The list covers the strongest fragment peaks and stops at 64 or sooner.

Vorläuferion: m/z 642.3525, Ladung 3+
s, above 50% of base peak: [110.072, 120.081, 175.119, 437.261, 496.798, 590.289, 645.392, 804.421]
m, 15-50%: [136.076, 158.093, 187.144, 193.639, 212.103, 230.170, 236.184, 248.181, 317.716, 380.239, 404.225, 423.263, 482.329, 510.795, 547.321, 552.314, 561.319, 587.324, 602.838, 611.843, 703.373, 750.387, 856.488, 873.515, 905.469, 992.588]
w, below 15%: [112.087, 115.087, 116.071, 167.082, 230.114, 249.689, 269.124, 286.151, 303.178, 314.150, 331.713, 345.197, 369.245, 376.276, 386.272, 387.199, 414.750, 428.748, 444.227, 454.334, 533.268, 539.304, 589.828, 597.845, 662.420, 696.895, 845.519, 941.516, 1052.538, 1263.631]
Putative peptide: (+229.16)-RIYPNFTTLGETQR
How sure: 0.99
Mods: a TMT 6/10/11-plex tag on the N-terminus
Formula: C83[13C]4H138N23[15N]O25
Bonds covered: 12 of 13
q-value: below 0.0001
Neutral mass: 1924.036 Da
Order not fixed by the main ion series: I2-Y3
Fragment matches:
  120.081 immonium F
  590.289 y5
  175.119 y1
  437.261 b5 2+
  804.421 y7
  645.392 b3-NH3
  703.373 y6
  136.076 immonium Y
  482.329 b2-NH3
  905.469 y8
  873.515 b5
  404.225 y3
  230.170 tag ion
  212.103 PN internal
  856.488 b5-NH3
  552.314 b7-H2O 2+
  611.843 b8 2+
  602.838 b8-H2O 2+
  561.319 b7 2+
  193.639 b1 2+
  510.795 b6 2+
  380.239 b4 2+
  158.093 y1-NH3
  331.713 b3 2+
  386.272 b1
  230.114 TQ internal
  662.420 b3
  286.151 y2-NH3
  1052.538 y9
  387.199 y3-NH3
  112.087 immonium R-NH3
  696.895 b10 2+
  533.268 y4
  303.178 y2
  428.748 b5-NH3 2+
  845.519 a5
  1263.631 y11

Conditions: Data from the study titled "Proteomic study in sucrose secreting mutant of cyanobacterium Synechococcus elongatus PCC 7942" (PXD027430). organism=Synechococcus elongatus PCC 7942 = FACHB-805. Recorded for this sample: strain: PCC 7942. Digestion was done with trypsin. The mass spectrometer used for acquisition was Q Exactive HF.